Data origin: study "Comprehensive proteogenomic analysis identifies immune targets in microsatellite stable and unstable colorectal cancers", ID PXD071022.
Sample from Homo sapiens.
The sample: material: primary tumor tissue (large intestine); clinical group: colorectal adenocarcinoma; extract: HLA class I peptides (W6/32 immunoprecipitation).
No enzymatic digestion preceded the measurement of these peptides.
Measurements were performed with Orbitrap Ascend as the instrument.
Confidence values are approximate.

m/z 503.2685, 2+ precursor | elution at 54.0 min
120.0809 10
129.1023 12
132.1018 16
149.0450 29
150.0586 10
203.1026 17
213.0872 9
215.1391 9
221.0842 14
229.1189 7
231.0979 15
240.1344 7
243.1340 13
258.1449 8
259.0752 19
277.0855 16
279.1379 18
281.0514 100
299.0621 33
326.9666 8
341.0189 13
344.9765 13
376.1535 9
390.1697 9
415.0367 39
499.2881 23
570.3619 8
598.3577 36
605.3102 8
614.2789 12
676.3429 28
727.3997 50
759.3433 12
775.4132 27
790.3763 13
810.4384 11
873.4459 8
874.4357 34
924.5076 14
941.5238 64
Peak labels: y1 at 132.1018, y2 at 279.1379, b2 at 258.1449, b4 at 499.2881, b5 at 598.3577, b6 at 727.3997, b7 at 874.4357, y2-CH4SO at 215.1391, y3-H2O at 390.1697, b2-H2O at 240.1344, b7-CH4SO at 810.4384, a5 at 570.3619, int(VEM[+15.9949]) at 376.1535
Interpretation: KEQIVEM[+15.9949]L
Estimated confidence: 99%
Lower-ranked matches: none close
Modifications: oxidation on M7 | Theoretical neutral mass: 1004.5212 Da | Explained intensity: 30% | Bond coverage: 5 of 7 | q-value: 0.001